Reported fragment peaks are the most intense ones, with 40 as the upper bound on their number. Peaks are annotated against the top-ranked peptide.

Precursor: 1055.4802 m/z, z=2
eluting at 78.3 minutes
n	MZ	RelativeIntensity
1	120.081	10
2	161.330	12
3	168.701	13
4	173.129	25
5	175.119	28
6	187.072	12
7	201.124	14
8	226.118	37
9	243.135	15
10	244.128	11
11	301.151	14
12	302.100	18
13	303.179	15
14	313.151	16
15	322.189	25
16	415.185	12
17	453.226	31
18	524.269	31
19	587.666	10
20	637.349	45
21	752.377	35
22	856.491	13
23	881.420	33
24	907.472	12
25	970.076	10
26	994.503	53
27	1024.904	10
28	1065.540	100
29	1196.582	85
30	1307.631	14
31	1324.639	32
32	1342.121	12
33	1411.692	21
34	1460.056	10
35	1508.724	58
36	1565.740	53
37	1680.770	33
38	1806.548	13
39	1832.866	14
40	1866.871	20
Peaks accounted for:
mz,ion
120.08,Imm-F
175.12,y1
187.07,GE internal
226.12,b2-H2O
243.14,LE internal
244.13,b2
301.15,b3
302.10,GED internal
313.15,PSQ internal
322.19,y2
415.19,IGED internal
453.23,y3
524.27,y4
637.35,y5
752.38,y6
881.42,y7
994.50,y8
1065.54,y9
1196.58,y10
1324.64,y11
1508.72,y13
1565.74,y14
1680.77,y15
Match: (carb)-SIGEDGPSQMALEDLAMFR (prob. 0.99)
Modified residues: carbamylation on the N-terminus
Molecular formula: C88H140N24O32S2
Calculated mass: 2108.9507 Da
Precursor mass error: -2.3 ppm
Matched intensity: 77%
Backbone bonds with an ion: 16 of 18
Protein match: Transketolase (TKT, P29401)
Observed mass: 2108.946 Da
Order taken from the database: S1-I2, P7-S8

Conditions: The biological source of the sample is Homo sapiens. Sample details: clinical group: histologically normal; time: adult; material: monocytes; extract: basic reversed-phase peptide fractionation; method: basic reversed-phase fractionation, LTQ Orbitrap Elite; fraction: 13. Peptides were fragmented with HCD.